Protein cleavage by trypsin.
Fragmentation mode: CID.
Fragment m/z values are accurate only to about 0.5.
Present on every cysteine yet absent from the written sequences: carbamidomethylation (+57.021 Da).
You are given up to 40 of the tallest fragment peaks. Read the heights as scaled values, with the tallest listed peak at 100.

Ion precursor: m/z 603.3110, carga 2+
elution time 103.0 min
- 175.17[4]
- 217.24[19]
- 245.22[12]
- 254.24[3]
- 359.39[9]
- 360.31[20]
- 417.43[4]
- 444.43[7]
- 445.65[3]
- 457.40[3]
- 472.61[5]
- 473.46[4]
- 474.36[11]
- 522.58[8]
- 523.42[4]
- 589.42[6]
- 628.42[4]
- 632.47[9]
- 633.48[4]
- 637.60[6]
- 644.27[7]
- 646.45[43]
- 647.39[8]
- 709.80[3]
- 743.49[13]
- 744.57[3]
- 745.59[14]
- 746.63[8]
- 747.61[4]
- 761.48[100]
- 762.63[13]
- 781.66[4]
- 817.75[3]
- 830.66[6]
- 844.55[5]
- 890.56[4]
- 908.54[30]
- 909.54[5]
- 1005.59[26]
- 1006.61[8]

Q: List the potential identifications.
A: ISPFDGTELAR
Probability: 0.99
Close rivals: none

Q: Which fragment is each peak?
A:
* 175.17 = y1
* 359.39 = y3
* 417.43 = a4
* 628.42 = y6-H2O
* 646.45 = y6
* 647.39 = y6 13C
* 743.49 = y7-H2O
* 744.57 = y7-H2O 13C
* 761.48 = y7
* 762.63 = y7 13C
* 890.56 = y8-H2O
* 908.54 = y8
* 909.54 = y8 13C
* 1005.59 = y9
* 1006.61 = y9 13C

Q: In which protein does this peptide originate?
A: Aldehyde dehydrogenase (B9G79_15495, A0A1Z3NBP2, Bdellovibrio bacteriovorus), residues 23 to 33.